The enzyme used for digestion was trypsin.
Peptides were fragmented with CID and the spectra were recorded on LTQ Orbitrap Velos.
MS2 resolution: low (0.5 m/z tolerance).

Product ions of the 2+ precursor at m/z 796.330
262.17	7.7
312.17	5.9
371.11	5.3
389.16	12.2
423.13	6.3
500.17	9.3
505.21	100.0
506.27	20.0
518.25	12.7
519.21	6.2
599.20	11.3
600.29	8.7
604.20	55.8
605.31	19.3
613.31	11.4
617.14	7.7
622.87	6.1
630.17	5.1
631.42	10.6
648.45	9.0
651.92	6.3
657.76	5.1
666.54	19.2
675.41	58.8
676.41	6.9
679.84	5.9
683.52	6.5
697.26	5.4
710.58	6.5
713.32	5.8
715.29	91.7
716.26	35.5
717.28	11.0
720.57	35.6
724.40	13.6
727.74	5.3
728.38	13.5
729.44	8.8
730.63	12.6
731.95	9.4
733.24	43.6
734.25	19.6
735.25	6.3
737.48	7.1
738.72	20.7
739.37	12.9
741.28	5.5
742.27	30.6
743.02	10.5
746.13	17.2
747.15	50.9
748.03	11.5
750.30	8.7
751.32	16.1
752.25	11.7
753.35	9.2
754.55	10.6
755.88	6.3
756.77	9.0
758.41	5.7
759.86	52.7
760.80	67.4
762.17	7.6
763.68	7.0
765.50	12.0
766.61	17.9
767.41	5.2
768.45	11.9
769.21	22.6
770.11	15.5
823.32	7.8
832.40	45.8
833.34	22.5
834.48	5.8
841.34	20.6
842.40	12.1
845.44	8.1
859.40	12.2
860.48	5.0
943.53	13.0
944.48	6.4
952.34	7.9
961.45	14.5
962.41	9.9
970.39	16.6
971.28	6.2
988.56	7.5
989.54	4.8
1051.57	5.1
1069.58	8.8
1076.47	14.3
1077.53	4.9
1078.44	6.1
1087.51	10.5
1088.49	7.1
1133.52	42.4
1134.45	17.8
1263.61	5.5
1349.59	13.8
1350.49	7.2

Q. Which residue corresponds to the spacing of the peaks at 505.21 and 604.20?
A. The distance between the peaks is 98.99, which fits the residue mass of valine (V), 99.07.

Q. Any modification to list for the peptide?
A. Yes. To be listed: phosphorylation on Y11.

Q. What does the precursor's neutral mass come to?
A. By the relation M = (m/z − 1.00728) × 2, M is 1590.645 Da.

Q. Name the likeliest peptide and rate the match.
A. EISEGDEVEVY[Phospho]SR
Certainty: 0.90
Not ruled out: EISEGDEVEVYS[Phospho]R (prob. 0.10)

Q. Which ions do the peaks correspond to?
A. 262.17 -> y2, 312.17 -> b3-H2O, 505.21 -> y3, 506.27 -> y3+i, 604.20 -> y4, 605.31 -> y4+i, 613.31 -> b6-H2O, 675.41 -> y11²⁺, 715.29 -> y5-H2O, 716.26 -> y5-H2O+i, 731.95 -> y12²⁺, 733.24 -> y5, 734.25 -> y5+i, 742.27 -> b7-H2O, 832.40 -> y6, 833.34 -> y6+i, 841.34 -> b8-H2O, 842.40 -> b8-H2O+i, 859.40 -> b8, 860.48 -> b8+i, 961.45 -> y7, 962.41 -> y7+i, 970.39 -> b9-H2O, 971.28 -> b9-H2O+i, 1076.47 -> y8, 1077.53 -> y8+i, 1087.51 -> b10, 1088.49 -> b10+i, 1133.52 -> y9, 1134.45 -> y9+i, 1349.59 -> y11, 1350.49 -> y11+i

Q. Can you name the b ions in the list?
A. b8 and b10.

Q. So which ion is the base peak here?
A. Assignment for m/z 505.21: y3, i.e. the last 3 residues (YSR), charge 1+.

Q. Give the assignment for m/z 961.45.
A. The signal at m/z 961.45 corresponds to y7, namely the last 7 residues (EVEVYSR), charge 1+.

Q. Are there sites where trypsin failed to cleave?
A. Zero.